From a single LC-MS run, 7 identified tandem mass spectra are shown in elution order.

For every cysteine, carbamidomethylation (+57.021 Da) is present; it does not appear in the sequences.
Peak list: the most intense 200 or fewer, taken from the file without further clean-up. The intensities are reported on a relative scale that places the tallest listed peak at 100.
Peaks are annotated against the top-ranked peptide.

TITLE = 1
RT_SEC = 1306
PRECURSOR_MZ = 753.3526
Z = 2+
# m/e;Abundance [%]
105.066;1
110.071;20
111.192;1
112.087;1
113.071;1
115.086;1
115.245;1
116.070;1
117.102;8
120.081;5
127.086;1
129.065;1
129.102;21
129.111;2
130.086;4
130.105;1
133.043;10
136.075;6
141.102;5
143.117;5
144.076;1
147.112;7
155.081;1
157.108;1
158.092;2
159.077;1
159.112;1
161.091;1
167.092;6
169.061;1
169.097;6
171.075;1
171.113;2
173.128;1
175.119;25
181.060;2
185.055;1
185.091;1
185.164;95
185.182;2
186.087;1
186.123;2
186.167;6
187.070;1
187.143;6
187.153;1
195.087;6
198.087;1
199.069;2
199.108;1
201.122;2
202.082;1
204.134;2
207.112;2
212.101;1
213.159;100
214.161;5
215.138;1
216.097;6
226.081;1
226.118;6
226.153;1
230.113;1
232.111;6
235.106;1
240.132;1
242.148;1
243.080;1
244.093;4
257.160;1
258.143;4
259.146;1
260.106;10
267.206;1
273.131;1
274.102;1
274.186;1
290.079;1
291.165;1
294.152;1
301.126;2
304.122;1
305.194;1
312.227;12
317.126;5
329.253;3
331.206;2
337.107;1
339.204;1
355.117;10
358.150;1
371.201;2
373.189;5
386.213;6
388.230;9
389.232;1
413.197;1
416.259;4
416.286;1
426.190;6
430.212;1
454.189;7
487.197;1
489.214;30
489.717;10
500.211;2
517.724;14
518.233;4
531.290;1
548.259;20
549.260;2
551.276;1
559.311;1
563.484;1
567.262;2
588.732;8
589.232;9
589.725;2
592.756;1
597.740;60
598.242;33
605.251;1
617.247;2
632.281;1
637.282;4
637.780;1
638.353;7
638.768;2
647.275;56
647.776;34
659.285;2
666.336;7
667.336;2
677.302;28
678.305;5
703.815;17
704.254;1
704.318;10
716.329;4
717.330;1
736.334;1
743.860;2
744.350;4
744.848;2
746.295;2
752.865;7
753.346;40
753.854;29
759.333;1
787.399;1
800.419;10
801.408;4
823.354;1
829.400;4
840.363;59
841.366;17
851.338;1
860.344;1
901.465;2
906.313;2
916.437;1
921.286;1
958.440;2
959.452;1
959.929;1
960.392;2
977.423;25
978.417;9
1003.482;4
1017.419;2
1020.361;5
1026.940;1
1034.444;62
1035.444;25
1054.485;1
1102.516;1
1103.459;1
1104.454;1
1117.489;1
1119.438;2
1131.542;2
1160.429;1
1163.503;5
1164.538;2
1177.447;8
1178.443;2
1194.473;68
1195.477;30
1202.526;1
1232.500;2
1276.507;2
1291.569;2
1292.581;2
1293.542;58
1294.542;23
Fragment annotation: 112.087 = imm. R-NH3, 133.043 = imm. C(cam), 157.108 = y1-H2O, 158.092 = y1-NH3, 175.119 = y1, 187.143 = a2, 215.138 = b2, 386.213 = y3, 637.282 = y11-H2O++, 637.780 = y11-H2O++ isotope, 659.285 = b6-H2O, 677.302 = b6, 678.305 = b6 isotope, 716.329 = y6, 717.330 = y6 isotope, 744.350 = prec-H2O++, 744.848 = prec-H2O++ isotope, 753.346 = prec++, 753.854 = prec++ isotope, 829.400 = y7, 916.437 = y8, 1003.482 = y9, 1103.459 = b10-NH3, 1104.454 = b10-NH3 isotope, 1163.503 = y10, 1291.569 = y11, 1292.581 = y11 isotope
Candidate peptides:
* TLQCSSLSNEPNR | fairly high
Modifications: only the fixed ones
Formula: C59H100N20O24S
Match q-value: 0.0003

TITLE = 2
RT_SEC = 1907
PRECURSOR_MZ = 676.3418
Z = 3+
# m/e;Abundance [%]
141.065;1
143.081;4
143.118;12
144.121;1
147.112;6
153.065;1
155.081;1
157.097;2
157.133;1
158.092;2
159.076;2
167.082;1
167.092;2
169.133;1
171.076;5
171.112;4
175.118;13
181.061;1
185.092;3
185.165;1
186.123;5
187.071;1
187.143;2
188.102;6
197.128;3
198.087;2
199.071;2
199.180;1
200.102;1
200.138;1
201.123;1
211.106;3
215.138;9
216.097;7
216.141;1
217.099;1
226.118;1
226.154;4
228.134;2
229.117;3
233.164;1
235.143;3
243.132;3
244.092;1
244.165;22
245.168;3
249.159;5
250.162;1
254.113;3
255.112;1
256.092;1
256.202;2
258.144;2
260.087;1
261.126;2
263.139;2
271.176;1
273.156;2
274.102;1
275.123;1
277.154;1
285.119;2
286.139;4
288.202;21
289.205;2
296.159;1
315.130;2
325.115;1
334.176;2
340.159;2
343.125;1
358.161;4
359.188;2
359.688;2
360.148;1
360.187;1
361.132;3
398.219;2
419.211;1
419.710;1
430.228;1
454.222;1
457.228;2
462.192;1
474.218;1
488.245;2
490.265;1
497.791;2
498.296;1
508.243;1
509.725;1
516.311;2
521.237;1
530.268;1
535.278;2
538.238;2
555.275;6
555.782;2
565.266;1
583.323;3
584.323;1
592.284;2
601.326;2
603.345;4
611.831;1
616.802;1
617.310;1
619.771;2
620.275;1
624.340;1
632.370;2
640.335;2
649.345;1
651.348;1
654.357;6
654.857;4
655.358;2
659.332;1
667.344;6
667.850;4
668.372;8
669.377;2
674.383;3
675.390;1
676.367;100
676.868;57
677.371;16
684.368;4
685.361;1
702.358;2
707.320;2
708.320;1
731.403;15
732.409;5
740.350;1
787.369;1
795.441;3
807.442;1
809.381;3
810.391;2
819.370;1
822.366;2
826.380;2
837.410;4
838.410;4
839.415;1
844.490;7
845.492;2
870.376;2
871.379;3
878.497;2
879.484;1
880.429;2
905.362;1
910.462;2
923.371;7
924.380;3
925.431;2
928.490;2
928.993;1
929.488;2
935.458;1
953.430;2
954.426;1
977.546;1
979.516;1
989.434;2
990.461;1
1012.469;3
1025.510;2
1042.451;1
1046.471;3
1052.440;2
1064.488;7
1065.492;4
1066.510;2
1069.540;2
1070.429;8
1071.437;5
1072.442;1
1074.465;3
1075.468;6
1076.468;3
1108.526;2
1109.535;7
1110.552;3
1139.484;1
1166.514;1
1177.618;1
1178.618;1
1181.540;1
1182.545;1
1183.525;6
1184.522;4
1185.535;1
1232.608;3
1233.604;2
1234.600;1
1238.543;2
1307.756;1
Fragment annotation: 147.112 = y1, 188.102 = b3-H2O++, 198.087 = internal-GAS-H2O, 216.097 = internal-GAS, 217.099 = internal-GAS isotope, 226.154 = y2-H2O, 244.165 = y2, 245.168 = y2 isotope, 273.156 = internal-SGK, 360.187 = internal-SSGK, 462.192 = b8++, 516.311 = y5, 601.326 = y12-H2O++, 603.345 = y6, 659.332 = y13-NH3++, 674.383 = y7, 675.390 = y7 isotope, 731.403 = y8, 732.409 = y8 isotope, 819.370 = b16-H2O++, 844.490 = y9, 845.492 = y9 isotope, 905.362 = b8-H2O, 923.371 = b8, 924.380 = b8 isotope, 1183.525 = b10, 1184.522 = b10 isotope, 1185.535 = b10 2nd isotope
Candidate peptides:
* KTYGDQDDFLLGASSGKPK | high
Modifications: none
Formula: C89H139N23O31
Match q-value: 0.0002

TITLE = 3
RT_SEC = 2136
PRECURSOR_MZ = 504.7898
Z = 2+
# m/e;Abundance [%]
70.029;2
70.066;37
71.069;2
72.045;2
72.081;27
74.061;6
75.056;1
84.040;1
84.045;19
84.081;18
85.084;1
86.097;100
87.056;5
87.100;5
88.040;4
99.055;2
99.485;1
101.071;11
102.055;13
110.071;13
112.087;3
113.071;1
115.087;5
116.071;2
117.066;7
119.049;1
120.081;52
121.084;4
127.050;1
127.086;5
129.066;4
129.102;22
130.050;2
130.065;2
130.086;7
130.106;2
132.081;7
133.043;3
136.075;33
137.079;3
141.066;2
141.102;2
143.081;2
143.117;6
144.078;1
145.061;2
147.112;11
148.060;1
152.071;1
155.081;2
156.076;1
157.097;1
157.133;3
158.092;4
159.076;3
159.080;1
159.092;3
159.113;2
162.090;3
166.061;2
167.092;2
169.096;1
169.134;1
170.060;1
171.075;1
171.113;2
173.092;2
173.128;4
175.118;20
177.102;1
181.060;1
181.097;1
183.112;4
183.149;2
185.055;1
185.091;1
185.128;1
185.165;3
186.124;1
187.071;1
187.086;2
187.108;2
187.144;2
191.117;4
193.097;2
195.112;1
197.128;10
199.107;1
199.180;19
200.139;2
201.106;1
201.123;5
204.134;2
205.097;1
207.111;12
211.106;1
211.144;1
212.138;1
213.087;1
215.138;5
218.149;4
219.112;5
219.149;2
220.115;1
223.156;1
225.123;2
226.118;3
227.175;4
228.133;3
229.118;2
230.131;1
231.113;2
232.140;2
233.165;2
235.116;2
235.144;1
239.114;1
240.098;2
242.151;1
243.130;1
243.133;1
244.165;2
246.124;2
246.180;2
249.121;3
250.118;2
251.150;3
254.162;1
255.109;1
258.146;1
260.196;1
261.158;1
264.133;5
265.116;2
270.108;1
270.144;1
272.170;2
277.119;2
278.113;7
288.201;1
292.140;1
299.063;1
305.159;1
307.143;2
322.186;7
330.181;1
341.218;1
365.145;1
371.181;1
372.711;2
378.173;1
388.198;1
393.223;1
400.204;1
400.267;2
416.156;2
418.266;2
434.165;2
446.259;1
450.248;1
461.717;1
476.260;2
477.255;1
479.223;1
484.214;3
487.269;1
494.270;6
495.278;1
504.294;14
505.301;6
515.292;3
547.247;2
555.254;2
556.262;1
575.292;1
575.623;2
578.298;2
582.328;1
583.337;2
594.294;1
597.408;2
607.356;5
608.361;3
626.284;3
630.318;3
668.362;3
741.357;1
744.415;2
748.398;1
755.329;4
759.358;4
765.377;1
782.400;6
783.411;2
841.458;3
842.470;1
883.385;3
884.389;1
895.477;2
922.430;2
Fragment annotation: 84.081 = imm. K-NH3, 85.084 = imm. K-NH3 isotope, 86.097 = imm. L/I, 87.056 = imm. N, 87.100 = imm. L/I isotope, 129.102 = y1-H2O, 130.086 = y1-NH3, 136.075 = imm. Y, 137.079 = imm. Y isotope, 147.112 = y1, 199.180 = a2, 200.139 = y2-H2O, 201.123 = y2-NH3, 218.149 = y2, 227.175 = b2, 341.218 = b3, 365.145 = internal-NYS, 418.266 = y4, 668.362 = y6, 765.377 = y7-NH3, 782.400 = y7, 895.477 = y8
Candidate peptides:
* LLNYSSIAK | high
Modifications: none
Formula: C46H77N11O14
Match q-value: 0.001
Likely interfering peptide: ELEFAYEDDRPK (3+), giving 243.133 = b2, 244.165 = y2, 400.267 = y3, 515.292 = y4, 630.318 = y5, 759.358 = y6, 922.430 = y7

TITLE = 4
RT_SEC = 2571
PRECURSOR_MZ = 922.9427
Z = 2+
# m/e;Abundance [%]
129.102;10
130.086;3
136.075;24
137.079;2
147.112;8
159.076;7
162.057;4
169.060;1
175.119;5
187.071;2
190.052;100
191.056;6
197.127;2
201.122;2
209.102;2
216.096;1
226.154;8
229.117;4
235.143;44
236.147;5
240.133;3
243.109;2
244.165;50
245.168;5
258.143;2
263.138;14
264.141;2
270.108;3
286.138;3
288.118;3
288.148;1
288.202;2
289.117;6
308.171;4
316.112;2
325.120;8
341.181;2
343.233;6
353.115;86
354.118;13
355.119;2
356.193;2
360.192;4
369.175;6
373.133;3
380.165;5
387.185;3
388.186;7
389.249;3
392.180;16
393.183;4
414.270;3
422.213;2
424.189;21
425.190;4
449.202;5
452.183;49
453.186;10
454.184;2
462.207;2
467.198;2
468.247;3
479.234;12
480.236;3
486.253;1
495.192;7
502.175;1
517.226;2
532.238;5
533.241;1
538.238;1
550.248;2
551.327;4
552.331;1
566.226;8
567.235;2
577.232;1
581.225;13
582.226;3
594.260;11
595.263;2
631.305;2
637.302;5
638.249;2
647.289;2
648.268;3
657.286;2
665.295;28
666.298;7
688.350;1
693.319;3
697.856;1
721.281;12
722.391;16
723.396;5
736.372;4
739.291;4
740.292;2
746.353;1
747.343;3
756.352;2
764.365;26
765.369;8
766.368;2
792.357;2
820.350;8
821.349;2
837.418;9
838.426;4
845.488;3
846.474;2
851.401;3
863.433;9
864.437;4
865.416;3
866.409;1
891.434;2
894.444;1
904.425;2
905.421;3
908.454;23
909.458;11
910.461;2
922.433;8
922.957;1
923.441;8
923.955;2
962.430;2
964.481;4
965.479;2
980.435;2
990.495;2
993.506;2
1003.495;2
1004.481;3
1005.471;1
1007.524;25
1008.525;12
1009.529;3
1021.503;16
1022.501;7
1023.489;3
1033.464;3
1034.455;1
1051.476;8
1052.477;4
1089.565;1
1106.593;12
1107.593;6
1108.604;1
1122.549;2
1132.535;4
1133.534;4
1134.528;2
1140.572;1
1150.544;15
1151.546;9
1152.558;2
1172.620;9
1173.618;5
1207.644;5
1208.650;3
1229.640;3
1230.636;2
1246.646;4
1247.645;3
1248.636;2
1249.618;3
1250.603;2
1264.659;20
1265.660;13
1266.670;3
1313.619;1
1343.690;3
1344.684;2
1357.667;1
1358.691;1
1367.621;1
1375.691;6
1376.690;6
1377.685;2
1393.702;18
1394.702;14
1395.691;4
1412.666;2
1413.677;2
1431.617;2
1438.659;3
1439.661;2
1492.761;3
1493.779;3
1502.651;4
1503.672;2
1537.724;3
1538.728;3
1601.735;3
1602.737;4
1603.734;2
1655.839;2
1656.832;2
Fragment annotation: 129.102 = y1-H2O, 130.086 = y1-NH3, 136.075 = imm. Y, 137.079 = imm. Y isotope, 147.112 = y1, 159.076 = internal-GT, 162.057 = a1, 169.060 = internal-EG-H2O, 187.071 = internal-EG, 190.052 = b1, 191.056 = b1 isotope, 197.127 = internal-VP, 201.122 = internal-TV, 209.102 = internal-HA, 226.154 = y2-H2O, 229.117 = internal-VE, 235.143 = internal-YV-CO, 236.147 = internal-YV-CO isotope, 240.133 = internal-GTV-H2O, 244.165 = y2, 245.168 = y2 isotope, 258.143 = internal-GTV, 263.138 = internal-YV, 264.141 = internal-YV isotope, 270.108 = internal-EGT-H2O, 286.138 = internal-VEG, 288.118 = internal-EGT, 289.117 = b2-CH4SO, 308.171 = internal-HAV, 325.120 = a2, 343.233 = y3, 353.115 = b2, 354.118 = b2 isotope, 355.119 = b2 2nd isotope, 380.165 = internal-GNHA, 387.185 = internal-VEGT, 388.186 = b3-CH4SO, 392.180 = internal-YVE, 393.183 = internal-YVE isotope, 414.270 = y4, 422.213 = internal-NHAV, 424.189 = a3, 425.190 = a3 isotope, 449.202 = internal-YVEG, 452.183 = b3, 453.186 = b3 isotope, 517.226 = b4-CH4SO, 551.327 = y5, 552.331 = y5 isotope, 581.225 = b4, 582.226 = b4 isotope, 638.249 = b5, 688.350 = y14-H2O++, 721.281 = b6-H2O, 722.391 = y7, 723.396 = y7 isotope, 739.291 = b6, 740.292 = b6 isotope, 792.357 = b15-H2O++, 820.350 = b7-H2O, 821.349 = b7-H2O isotope, 837.418 = y8, 838.426 = y8 isotope, 891.434 = y9-NH3, 908.454 = y9, 909.458 = y9 isotope, 910.461 = y9 2nd isotope, 990.495 = y10-NH3, 1007.524 = y10, 1008.525 = y10 isotope, 1009.529 = y10 2nd isotope, 1089.565 = y11-NH3, 1106.593 = y11, 1107.593 = y11 isotope, 1108.604 = y11 2nd isotope, 1207.644 = y12, 1208.650 = y12 isotope, 1246.646 = y13-H2O, 1247.645 = y13-H2O isotope, 1264.659 = y13, 1265.660 = y13 isotope, 1266.670 = y13 2nd isotope, 1367.621 = b13-CH4SO, 1375.691 = y14-H2O, 1376.690 = y14-H2O isotope, 1377.685 = y14-H2O 2nd isotope, 1393.702 = y14, 1394.702 = y14 isotope, 1431.617 = b13, 1438.659 = b14-CH4SO, 1439.661 = b14-CH4SO isotope, 1492.761 = y15, 1502.651 = b14, 1537.724 = b15-CH4SO, 1538.728 = b15-CH4SO isotope, 1655.839 = y16, 1656.832 = y16 isotope
Candidate peptides:
* [+42.0106]-M[+15.9949]YVEGTVVADGNHAVPK | high
Modifications: acetylation on the N-terminus and oxidation on M1
Formula: C80H125N21O27S
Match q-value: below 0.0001

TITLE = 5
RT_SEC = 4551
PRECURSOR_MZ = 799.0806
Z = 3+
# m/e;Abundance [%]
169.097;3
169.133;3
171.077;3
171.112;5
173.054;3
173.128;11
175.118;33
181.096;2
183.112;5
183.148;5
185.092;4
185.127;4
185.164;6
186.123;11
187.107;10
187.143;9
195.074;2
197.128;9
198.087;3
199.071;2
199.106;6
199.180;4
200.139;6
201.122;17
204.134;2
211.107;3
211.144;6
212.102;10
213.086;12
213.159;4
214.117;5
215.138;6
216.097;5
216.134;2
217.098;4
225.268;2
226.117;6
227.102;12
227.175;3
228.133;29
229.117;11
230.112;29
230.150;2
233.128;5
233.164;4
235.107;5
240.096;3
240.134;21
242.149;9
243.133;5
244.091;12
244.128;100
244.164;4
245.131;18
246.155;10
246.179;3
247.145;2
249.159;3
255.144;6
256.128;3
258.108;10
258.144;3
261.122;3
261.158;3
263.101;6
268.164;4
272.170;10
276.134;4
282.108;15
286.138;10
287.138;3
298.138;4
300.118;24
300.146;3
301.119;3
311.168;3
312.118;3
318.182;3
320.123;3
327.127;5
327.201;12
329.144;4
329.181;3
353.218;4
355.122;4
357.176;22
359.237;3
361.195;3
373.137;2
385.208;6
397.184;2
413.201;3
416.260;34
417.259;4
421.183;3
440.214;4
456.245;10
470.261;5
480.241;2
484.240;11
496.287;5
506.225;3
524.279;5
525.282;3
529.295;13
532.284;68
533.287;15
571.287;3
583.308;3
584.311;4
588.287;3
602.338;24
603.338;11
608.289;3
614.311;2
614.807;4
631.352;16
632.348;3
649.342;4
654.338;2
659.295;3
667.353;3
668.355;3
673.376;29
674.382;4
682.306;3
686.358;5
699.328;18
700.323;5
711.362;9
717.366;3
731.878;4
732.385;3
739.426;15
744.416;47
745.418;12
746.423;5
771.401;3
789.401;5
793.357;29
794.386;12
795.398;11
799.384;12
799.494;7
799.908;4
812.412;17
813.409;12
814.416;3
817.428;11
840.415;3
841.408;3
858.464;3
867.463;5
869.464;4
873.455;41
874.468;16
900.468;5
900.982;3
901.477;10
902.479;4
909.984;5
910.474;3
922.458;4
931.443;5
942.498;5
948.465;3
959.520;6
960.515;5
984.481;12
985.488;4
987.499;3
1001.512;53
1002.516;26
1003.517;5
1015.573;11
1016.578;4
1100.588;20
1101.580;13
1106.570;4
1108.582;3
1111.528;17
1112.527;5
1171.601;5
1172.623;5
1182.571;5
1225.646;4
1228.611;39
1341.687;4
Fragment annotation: 175.118 = y1, 200.139 = a2, 211.107 = b2-NH3, 228.133 = b2, 242.149 = internal-GLA, 246.155 = y2, 282.108 = internal-PSD-H2O, 300.118 = internal-PSD, 301.119 = internal-PSD isotope, 327.201 = b3, 329.144 = internal-QEA, 357.176 = internal-VEQ, 359.237 = y3, 413.201 = internal-DLPS, 416.260 = y4, 456.245 = b4, 484.240 = internal-PSDLA, 583.308 = internal-PSDLAV, 602.338 = y5, 603.338 = y5 isotope, 673.376 = y6, 674.382 = y6 isotope, 682.306 = b6-NH3, 699.328 = b6, 744.416 = y7, 745.418 = y7 isotope, 746.423 = y7 2nd isotope, 812.412 = b7, 813.409 = b7 isotope, 814.416 = b7 2nd isotope, 873.455 = y8, 984.481 = y9-NH3, 985.488 = y9-NH3 isotope, 1001.512 = y9, 1002.516 = y9 isotope, 1003.517 = y9 2nd isotope, 1100.588 = y10, 1111.528 = b10, 1112.527 = b10 isotope
Candidate peptides:
* INVEQDLPSDLAVQEAAWGLAR | high
Modifications: none
Formula: C105H167N29O35
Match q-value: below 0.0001

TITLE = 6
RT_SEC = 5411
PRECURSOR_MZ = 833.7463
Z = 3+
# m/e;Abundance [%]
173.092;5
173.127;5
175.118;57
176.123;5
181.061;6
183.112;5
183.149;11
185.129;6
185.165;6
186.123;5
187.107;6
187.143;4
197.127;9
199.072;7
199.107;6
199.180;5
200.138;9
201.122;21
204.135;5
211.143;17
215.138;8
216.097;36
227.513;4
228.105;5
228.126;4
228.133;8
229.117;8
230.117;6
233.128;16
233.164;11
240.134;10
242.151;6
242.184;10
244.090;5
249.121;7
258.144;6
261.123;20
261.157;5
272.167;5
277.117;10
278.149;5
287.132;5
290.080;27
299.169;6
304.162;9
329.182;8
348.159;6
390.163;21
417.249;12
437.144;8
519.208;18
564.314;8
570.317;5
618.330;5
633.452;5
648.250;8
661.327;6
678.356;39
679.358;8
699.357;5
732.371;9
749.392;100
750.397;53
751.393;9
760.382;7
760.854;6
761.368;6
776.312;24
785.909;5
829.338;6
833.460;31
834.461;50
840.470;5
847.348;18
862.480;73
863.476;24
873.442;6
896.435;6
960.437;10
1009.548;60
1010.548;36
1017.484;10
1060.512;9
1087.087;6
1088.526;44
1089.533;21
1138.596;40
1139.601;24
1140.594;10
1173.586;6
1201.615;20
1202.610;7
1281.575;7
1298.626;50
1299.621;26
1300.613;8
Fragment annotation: 175.118 = y1, 176.123 = y1 isotope, 183.149 = internal-IP-CO, 185.129 = internal-AL, 211.143 = internal-IP, 233.128 = internal-PY-CO, 242.184 = b2, 249.121 = internal-EF-CO, 261.123 = internal-PY, 277.117 = internal-EF, 287.132 = y2-NH3, 290.080 = internal-CE, 299.169 = internal-LAN, 304.162 = y2, 390.163 = internal-PYE, 417.249 = y3, 519.208 = internal-PYEE, 564.314 = y4, 648.250 = internal-PYEEE, 661.327 = y5-NH3, 678.356 = y5, 679.358 = y5 isotope, 732.371 = y6-NH3, 749.392 = y6, 750.397 = y6 isotope, 760.382 = b6, 776.312 = internal-PYEEEQ, 862.480 = y7, 863.476 = y7 isotope, 1009.548 = y8, 1010.548 = y8 isotope, 1017.484 = b8, 1088.526 = b9, 1089.533 = b9 isotope, 1138.596 = y9, 1139.601 = y9 isotope, 1201.615 = b10, 1202.610 = b10 isotope, 1281.575 = y10-NH3, 1298.626 = y10, 1299.621 = y10 isotope
Candidate peptides:
* KIPYEEEQALCEFLANFLER | high
Modifications: only the fixed ones
Formula: C113H171N27O35S
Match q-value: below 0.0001

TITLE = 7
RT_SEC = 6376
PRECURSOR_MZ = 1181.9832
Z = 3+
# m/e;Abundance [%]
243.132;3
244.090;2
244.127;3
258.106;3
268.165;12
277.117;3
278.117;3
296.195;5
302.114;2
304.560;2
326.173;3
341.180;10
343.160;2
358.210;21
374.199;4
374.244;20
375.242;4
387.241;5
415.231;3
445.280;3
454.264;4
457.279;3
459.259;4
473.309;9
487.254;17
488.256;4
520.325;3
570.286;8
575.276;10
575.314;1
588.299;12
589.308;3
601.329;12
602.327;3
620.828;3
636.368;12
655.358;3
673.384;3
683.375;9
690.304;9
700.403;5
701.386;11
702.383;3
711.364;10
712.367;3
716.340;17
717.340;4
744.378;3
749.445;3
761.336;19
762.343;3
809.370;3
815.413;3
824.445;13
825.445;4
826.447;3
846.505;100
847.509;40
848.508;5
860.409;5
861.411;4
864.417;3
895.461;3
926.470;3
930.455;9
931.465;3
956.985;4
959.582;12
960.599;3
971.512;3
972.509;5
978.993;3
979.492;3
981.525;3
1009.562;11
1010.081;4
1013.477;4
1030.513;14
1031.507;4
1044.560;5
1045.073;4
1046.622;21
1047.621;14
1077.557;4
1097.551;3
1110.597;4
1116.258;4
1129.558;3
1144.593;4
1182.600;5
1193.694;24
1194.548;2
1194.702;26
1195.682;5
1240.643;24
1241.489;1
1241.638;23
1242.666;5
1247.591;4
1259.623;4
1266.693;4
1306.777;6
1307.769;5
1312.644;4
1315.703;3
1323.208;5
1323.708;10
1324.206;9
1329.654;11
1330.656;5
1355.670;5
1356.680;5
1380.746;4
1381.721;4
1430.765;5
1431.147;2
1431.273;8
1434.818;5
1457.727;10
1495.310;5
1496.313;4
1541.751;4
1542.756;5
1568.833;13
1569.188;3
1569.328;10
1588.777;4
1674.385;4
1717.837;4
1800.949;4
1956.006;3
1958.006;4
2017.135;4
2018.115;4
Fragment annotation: 296.195 = b3, 341.180 = internal-PDK, 343.160 = internal-LND, 358.210 = internal-PLF, 374.244 = y4, 454.264 = internal-PDKL, 457.279 = internal-VPLF, 473.309 = y5, 487.254 = internal-PLFE, 488.256 = internal-PLFE isotope, 588.299 = internal-PLFET, 589.308 = internal-PLFET isotope, 601.329 = internal-PLYVGA, 602.327 = internal-PLYVGA isotope, 636.368 = y6, 701.386 = internal-PLFETL, 702.383 = internal-PLFETL isotope, 711.364 = internal-PDKLEQ, 712.367 = internal-PDKLEQ isotope, 749.445 = y7, 846.505 = y8, 847.509 = y8 isotope, 848.508 = y8 2nd isotope, 959.582 = y9, 1046.622 = y10, 1047.621 = y10 isotope, 1110.597 = b10-H2O, 1193.694 = y11, 1194.702 = y11 isotope, 1240.643 = b22-H2O++, 1306.777 = y12, 1323.208 = y24++, 1323.708 = y24++ isotope, 1324.206 = y24++ 2nd isotope, 1434.818 = y13, 2017.135 = y18
Candidate peptides:
* VVPLFETLNDLTNAPDKLEQLFSIPLYVGAVK | fairly high
Modifications: none
Formula: C166H263N37O48
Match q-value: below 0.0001
Likely interfering peptide: AAVVTGNFEEDIGATLPLGFWDPLGLVADGNQEK (3+), giving 575.276 = y5, 690.304 = y6, 761.336 = y7, 860.409 = y8, 1030.513 = y10, 1355.670 = y13, 1541.751 = y14, 1588.777 = b16

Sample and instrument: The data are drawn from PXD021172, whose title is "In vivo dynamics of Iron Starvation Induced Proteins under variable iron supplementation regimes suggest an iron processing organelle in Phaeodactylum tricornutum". The sample comes from Phaeodactylum tricornutum. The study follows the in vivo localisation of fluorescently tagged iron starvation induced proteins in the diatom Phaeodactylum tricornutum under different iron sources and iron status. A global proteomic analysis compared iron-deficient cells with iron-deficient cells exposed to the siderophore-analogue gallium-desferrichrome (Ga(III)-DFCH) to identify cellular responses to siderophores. Experimental condition: material: cells. Digestion enzyme: trypsin. Spectra were acquired on Q Exactive Plus.